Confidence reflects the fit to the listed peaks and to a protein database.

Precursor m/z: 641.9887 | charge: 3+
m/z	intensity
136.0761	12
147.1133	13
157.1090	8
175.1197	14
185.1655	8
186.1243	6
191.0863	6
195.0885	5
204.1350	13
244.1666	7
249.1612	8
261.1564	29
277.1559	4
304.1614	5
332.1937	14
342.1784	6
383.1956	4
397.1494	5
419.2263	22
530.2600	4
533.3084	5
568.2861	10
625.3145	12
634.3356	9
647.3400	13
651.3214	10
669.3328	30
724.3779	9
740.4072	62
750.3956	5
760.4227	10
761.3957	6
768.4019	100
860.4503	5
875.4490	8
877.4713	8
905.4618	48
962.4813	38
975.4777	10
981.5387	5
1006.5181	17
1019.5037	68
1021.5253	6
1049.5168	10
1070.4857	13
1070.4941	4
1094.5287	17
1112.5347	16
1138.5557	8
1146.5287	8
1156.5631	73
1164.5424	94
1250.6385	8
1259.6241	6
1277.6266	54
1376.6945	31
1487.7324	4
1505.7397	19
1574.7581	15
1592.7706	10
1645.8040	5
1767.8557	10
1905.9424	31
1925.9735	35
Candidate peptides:
1. RPGAGETVHGSDLVESAGGK 99%
Modifications: none
Formula: C79H130N26O30
Theoretical neutral mass: 1922.9446 Da
Error: -0.2 ppm
Share of listed intensity explained: 76%
Precursor neutral mass: 1922.944 Da
Labelled peaks:
136.0761	12	unknown
147.1133	13	y1
157.1090	8	unknown
175.1197	14	unknown
185.1655	8	unknown
186.1243	6	y2-H2O
191.0863	6	unknown
195.0885	5	int(HG)
204.1350	13	y2
244.1666	7	unknown
249.1612	8	unknown
261.1564	29	y3
277.1559	4	unknown
304.1614	5	unknown
332.1937	14	y4
342.1784	6	unknown
383.1956	4	unknown
397.1494	5	int(HGSD)
419.2263	22	y5
530.2600	4	y6-H2O
533.3084	5	unknown
568.2861	10	b6
625.3145	12	unknown
634.3356	9	unknown
647.3400	13	y7
651.3214	10	b7-H2O
669.3328	30	b7
724.3779	9	unknown
740.4072	62	a8
750.3956	5	b8-H2O
760.4227	10	y8
761.3957	6	unknown
768.4019	100	b8
860.4503	5	unknown
875.4490	8	y9
877.4713	8	a9
905.4618	48	b9
962.4813	38	b10
975.4777	10	unknown
981.5387	5	unknown
1006.5181	17	unknown
1019.5037	68	y11
1021.5253	6	a11
1049.5168	10	b11
1070.4857	13	unknown
1070.4941	4	unknown
1094.5287	17	unknown
1112.5347	16	unknown
1138.5557	8	y12-H2O
1146.5287	8	b12-H2O
1156.5631	73	y12
1164.5424	94	b12
1250.6385	8	unknown
1259.6241	6	b13-H2O
1277.6266	54	b13
1376.6945	31	b14
1487.7324	4	b15-H2O
1505.7397	19	b15
1574.7581	15	b16-H2O
1592.7706	10	b16
1645.8040	5	b17-H2O
1767.8557	10	y19
1905.9424	31	unknown
1925.9735	35	unknown

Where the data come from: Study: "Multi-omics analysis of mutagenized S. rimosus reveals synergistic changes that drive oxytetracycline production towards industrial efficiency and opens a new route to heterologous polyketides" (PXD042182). The origin of the sample is Streptomyces rimosus subsp. rimosus. Digestion was done with trypsin. Analysis was carried out on Q Exactive HF. Fragment peaks have been charge-reduced to 1+ wherever their charge could be determined.